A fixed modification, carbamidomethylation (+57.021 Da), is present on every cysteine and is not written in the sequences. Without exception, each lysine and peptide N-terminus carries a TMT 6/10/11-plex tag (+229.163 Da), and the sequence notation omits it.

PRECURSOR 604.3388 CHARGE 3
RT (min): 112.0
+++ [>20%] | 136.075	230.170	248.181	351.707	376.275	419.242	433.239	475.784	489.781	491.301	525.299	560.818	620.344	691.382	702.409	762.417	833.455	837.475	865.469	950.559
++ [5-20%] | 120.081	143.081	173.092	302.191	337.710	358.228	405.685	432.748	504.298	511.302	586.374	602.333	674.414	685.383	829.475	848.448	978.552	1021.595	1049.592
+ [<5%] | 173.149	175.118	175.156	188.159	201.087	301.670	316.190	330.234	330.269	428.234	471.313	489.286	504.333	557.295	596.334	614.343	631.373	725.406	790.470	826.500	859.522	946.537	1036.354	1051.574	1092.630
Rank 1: RASSAYLAAAEDK [0.99]
Calculated mass: 1809.9991 Da; Error: -2.5 ppm; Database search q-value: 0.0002; From protein: TBC1 domain family member 2A (TBC1D2, Q9BYX2); Protein positions: 344-356; Taxon: Homo sapiens
Assignments:
136.08 Imm-Y
143.08 int(AA)
173.09 int(AE-CO)
201.09 int(AE)
230.17 intact tag
301.67 y3-H2O++
316.19 b4++
351.71 b5++
376.28 y1
433.24 b6++
489.78 b7++
491.30 y2
525.30 b8++
560.82 b9++
596.33 b10++
602.33 y3-H2O
614.34 b4-NH3
620.34 y3
631.37 b4
674.41 a5
685.38 b5-NH3
691.38 y4
702.41 b5
762.42 y5
833.46 y6
837.48 a6
848.45 b6-NH3
865.47 b6
946.54 y7
950.56 a7
978.55 b7
1021.60 a8
1049.59 b8

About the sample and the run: The material is from Homo sapiens. Sample conditions: material: lung tissue; clinical group: never-smoker lung adenocarcinoma without EGFR or ALK alteration; extract: tryptic peptides, high-pH reversed-phase fraction, global proteome; fraction: 13. Proteolysis: trypsin. The spectra come from Q Exactive, and fragmentation was by HCD.